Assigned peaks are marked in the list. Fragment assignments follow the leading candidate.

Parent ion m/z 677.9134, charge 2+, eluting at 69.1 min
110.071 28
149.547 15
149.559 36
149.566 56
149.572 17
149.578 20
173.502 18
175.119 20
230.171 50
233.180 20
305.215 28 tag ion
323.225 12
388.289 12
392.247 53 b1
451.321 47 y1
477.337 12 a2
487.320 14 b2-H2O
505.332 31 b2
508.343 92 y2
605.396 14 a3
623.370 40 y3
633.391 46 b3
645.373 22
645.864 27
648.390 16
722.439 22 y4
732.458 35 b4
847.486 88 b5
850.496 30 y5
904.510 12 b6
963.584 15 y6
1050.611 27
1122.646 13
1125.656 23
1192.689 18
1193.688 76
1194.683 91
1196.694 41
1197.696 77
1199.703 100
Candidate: [TMTpro]-SIQVDGK[TMTpro] [probable, 95%]
Mods: a TMTpro tag on the N-terminus and a TMTpro tag on K7 | Formula: C47[13C]14H105N11[15N]4O18 | Share of listed intensity explained: 41% | Bond coverage: 6 of 6 | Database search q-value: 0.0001

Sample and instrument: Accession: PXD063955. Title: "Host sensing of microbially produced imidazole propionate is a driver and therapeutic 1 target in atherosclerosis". Sample origin: Mus musculus. Proteins were proteolysed with trypsin. Instrument and fragmentation method: Orbitrap Fusion, HCD.